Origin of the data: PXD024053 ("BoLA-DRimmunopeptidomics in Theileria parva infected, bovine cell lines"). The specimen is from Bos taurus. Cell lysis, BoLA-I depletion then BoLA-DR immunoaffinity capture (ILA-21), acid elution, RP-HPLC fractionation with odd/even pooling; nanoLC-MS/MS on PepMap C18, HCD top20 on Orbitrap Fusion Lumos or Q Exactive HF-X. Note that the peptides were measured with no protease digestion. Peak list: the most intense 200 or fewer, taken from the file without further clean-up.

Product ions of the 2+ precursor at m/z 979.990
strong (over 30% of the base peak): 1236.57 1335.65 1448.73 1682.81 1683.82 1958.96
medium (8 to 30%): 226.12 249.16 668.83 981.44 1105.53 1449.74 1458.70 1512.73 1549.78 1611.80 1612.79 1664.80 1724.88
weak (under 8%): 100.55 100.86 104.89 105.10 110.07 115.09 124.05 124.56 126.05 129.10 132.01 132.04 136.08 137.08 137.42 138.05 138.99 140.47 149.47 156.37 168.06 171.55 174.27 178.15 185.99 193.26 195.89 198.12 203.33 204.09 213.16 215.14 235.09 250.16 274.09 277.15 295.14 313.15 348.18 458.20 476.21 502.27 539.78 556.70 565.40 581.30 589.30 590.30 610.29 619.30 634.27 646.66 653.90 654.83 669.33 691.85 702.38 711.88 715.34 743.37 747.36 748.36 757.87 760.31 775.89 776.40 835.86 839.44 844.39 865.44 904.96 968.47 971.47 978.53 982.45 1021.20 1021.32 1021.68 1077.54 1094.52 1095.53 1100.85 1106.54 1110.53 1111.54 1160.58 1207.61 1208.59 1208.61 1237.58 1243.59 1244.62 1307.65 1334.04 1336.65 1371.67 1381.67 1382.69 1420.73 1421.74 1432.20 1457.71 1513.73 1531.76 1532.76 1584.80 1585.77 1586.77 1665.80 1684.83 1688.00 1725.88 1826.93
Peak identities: y(2) +TD = 235.09; y(3) +I = 348.18; y(6) +HMV = 715.34; y(7) +E = 844.39; y(9) +IH = 1094.52; y(10) +L = 1207.61; y(12) +SY = 1457.71; y(13) +Q = 1585.77; y(14) +P = 1682.81; b(2) +YL = 277.15; b(4) +PQ = 502.27; b(5) +S = 589.30; b(7) +YL = 865.44; b(10) +IHE = 1244.62; b(12) +HM = 1512.73; b(13) +V = 1611.80; b(14) +I = 1724.88; y(14)-H2O = 1664.80; b(15)-NH3 2+ = 904.96; a(2) = 249.16; parent-NH3 2+ = 971.47; parent = 1958.96; int(PQS-H2O) = 295.14; int(PQS) = 313.15; int(PQSY) = 476.21; int(PQSYLI) = 702.38; immonium H = 110.07; immonium Y = 136.08; immonium Y 13C = 137.08; a(2) 13C = 250.16; b(5) 13C = 590.30; y(9) 13C = 1095.53; y(10) 13C = 1208.61; y(12) 13C = 1458.70; b(12) 13C = 1513.73; y(13) 13C = 1586.77; b(13) 13C = 1612.79; y(14)-H2O 13C = 1665.80; y(14) 13C = 1683.82; y(14) 13C2 = 1684.83; b(14) 13C = 1725.88
Assignment: YLPQSYLIHEHMVITD
Match confidence: almost certain
PTMs: none
Formula: C90H135N21O26S
Theoretical neutral mass: 1957.9608 Da
Backbone bonds with an ion: 11 of 15
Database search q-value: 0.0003
Organism: Bos taurus
Measured neutral mass: 1957.965 Da
Residues whose order the peaks leave open: Y1-L2, I8-H9, H11-M12, T15-D16